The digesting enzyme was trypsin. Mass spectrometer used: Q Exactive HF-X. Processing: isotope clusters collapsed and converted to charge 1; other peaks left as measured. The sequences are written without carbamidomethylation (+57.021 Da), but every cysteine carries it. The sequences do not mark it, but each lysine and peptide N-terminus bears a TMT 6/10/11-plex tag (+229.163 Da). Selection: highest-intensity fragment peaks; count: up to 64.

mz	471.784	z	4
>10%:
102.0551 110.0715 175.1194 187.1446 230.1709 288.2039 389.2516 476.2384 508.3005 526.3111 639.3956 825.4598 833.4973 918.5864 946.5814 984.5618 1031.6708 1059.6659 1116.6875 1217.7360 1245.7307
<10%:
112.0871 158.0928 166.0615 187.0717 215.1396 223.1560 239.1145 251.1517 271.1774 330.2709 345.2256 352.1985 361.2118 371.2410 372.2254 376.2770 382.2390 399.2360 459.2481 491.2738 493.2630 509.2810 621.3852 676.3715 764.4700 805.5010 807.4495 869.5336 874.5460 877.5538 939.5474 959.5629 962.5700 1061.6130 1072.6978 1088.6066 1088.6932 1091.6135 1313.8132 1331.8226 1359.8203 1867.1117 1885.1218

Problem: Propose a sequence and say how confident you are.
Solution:
* MDKLLGELHTLR 99%

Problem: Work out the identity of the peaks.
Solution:
mz,ion
102.06,imm(E)
110.07,imm(H)
112.09,imm(R-NH3)
158.09,y1-NH3
175.12,y1
187.07,int GE
187.14,int TL-CO
215.14,int TL
223.16,int LH-CO
230.17,intact tag
239.11,int HT
251.15,int LH
271.18,y2-NH3
288.20,y2
352.20,int LHT
361.21,b1
371.24,y3-H2O
372.23,y3-NH3
389.25,y3
476.24,b2
508.30,y4-H2O
509.28,y4-NH3
526.31,y4
621.39,y5-H2O
639.40,y5
805.50,a3
807.45,y7-H2O
825.46,y7
833.50,b3
918.59,a4
946.58,b4
1031.67,a5
1059.67,b5
1088.69,a6
1116.69,b6
1217.74,a7
1245.73,b7

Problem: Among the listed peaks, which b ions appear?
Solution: b1, b2, b3, b4, b5, b6 and b7.

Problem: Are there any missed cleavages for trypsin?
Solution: The enzyme failed to cut after K3, giving a count of 1.